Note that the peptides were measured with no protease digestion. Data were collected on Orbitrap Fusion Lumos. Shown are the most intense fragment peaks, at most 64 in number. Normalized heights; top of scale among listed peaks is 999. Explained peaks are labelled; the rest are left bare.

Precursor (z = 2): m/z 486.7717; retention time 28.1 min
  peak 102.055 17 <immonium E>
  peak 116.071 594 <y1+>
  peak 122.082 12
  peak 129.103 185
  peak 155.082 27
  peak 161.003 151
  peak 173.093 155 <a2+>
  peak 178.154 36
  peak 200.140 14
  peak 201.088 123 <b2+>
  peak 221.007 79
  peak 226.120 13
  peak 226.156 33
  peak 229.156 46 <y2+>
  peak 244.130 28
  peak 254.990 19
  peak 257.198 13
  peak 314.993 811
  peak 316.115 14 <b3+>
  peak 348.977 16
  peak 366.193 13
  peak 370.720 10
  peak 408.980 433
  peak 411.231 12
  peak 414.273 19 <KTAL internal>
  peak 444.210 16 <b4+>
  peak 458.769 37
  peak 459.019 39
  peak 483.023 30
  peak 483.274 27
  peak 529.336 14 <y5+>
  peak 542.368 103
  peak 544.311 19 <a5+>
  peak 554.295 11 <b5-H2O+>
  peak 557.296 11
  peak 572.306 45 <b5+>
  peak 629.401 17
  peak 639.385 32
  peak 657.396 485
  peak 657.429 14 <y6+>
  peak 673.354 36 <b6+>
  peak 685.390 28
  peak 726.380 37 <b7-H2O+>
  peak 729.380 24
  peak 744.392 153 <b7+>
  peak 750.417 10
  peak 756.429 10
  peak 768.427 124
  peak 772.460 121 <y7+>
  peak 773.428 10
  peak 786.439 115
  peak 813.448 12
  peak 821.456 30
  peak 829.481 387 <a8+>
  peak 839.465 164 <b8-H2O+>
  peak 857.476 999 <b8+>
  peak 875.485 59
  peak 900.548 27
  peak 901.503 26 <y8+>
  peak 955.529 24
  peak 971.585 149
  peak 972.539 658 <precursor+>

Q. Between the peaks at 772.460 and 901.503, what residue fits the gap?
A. The distance between the peaks is 129.043, which fits the residue mass of glutamate (E), 129.043.

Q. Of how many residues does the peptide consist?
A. Its length is 9 residues.

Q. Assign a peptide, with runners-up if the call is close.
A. AEDKKTALP
Estimated confidence: confident, 99%
Also possible: -

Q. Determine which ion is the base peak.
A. The peak at m/z 857.476 is the ion b8+, which here means the first 8 residues (AEDKKTAL), charge 1+.

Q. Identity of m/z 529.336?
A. The ion y5+ accounts for m/z 529.336: the last 5 residues (KTALP), charge 1+.

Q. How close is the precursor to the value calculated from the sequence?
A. The deviation from the calculated m/z of 486.7717 is +0.1 ppm.

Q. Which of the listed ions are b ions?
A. b2, b3, b4, b5, b6, b7 and b8.